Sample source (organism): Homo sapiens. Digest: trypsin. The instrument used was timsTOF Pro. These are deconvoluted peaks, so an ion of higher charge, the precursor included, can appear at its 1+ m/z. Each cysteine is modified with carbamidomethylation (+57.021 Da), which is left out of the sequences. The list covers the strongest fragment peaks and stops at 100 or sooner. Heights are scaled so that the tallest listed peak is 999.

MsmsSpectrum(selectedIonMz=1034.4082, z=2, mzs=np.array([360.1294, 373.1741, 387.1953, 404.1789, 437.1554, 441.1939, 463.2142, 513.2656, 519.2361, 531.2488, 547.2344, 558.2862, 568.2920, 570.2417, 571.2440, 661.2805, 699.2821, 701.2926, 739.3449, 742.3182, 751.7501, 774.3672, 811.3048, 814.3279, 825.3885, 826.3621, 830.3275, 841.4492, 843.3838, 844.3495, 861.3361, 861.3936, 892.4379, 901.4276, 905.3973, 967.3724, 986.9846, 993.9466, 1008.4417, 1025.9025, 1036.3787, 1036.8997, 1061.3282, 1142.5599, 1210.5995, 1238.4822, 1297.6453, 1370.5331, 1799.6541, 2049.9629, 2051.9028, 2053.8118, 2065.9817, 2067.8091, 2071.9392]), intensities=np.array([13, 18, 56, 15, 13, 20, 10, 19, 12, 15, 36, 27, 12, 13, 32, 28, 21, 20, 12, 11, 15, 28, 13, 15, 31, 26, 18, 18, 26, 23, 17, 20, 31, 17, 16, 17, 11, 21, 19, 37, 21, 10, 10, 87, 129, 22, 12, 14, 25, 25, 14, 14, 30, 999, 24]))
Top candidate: [+26.0157]-IEGDEEMHCSDDGFWSK, 40%
Interpreted peaks: y6+ = 739.3449, y10+ = 1238.4822, y15+ = 1799.6541, b4+ = 441.1939, b5+ = 570.2417, b6+ = 699.2821, b7+ = 830.3275, b8+ = 967.3724, prec-NH3++ = 1025.9025, prec+ = 2067.8091